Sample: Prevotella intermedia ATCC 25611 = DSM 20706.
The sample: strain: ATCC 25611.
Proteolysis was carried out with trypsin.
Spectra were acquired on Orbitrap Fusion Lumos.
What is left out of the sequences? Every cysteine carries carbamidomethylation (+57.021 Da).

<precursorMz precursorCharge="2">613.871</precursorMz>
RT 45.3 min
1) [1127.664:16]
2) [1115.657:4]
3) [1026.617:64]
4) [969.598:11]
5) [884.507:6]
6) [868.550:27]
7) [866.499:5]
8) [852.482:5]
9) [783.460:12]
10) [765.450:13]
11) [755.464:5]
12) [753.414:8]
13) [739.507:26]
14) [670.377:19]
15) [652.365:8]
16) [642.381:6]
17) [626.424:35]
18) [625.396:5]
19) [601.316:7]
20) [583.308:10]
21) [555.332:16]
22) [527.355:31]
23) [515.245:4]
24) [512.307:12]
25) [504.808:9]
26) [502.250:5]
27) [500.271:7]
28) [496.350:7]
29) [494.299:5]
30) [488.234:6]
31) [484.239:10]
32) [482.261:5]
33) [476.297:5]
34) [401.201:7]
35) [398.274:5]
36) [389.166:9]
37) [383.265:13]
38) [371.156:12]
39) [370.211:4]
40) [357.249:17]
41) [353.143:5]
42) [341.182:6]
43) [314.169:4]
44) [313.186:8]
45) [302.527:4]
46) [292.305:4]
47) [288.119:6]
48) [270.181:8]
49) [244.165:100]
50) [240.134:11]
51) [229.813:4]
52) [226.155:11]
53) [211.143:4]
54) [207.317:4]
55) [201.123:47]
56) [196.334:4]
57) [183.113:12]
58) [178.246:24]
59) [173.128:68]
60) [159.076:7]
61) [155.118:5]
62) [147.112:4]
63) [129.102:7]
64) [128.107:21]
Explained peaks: [(147.11, "y1"), (244.17, "y2"), (357.25, "y3"), (527.36, "y5"), (626.42, "y6"), (739.51, "y7"), (868.55, "y8"), (969.60, "y9"), (1026.62, "y10"), (1127.66, "y11"), (201.12, "b2"), (488.23, "b5"), (601.32, "b6"), (129.10, "y1-H2O"), (226.16, "y2-H2O"), (476.30, "y9-H2O^2+"), (504.81, "y10-H2O^2+"), (555.33, "y11-H2O^2+"), (183.11, "b2-H2O"), (240.13, "b3-H2O"), (341.18, "b4-H2O"), (583.31, "b6-H2O"), (852.48, "b9-H2O"), (173.13, "a2"), (159.08, "internal TG"), (211.14, "internal IP"), (270.18, "internal IVG"), (288.12, "internal GTE"), (383.27, "internal IVGL"), (389.17, "internal TGTE"), (401.20, "internal GTEI")]
Ranking: {"VTGTEIVGLIPK": "near certain, 99%"}
Monoisotopic mass: 1225.7282 Da
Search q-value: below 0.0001
Precursor neutral mass: 1225.727 Da